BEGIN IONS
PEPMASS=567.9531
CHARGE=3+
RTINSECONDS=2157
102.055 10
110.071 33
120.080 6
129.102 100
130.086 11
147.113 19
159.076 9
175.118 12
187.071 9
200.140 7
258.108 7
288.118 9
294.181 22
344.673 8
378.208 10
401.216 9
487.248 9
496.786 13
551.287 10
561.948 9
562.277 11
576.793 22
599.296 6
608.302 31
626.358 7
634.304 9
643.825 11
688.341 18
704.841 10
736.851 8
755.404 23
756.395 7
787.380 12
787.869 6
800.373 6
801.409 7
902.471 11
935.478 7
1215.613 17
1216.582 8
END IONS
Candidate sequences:
  KTGEAPSETLHQEFK, 99%
Modifications: none
Chemical formula: C74H116N20O26
Theoretical neutral mass: 1700.8370 Da
Share of listed intensity explained: 76%
Neutral mass: 1700.837 Da
Order not shown by the fragments: G3-E4, P6-E8, Q12-E13
Peak assignments:
147.113 y1
294.181 y2
551.287 y4
688.341 y5
344.673 y5 2+
401.216 y6 2+
902.471 y7
1215.613 y10
608.302 y10 2+
643.825 y11 2+
736.851 y13 2+
787.380 y14 2+
487.248 b5
800.373 b8
704.841 b13 2+
129.102 y1-H2O
130.086 y1-NH3
599.296 y10-H2O 2+
561.948 precursor-H2O 3+
562.277 precursor-NH3 3+
159.076 internal-TG
187.071 internal-GE
258.108 internal-QE
288.118 internal-TGE
102.055 E immonium
110.071 H immonium
120.080 F immonium

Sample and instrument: Species sampled: Marchantia polymorpha. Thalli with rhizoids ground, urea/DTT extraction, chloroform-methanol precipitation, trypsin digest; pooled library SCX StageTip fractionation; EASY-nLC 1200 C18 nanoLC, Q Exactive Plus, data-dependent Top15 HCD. Experimental condition: run type: fraction series; material: thallus with rhizoids; pooled conditions: Tak-1, Tak-2, Mpfer-1, Mpmri-1; extract: strong cation exchange fractionation; fraction: SCX fraction 8. Proteins were digested with trypsin. Tandem mass spectra were obtained on Q Exactive Plus by means of HCD fragmentation.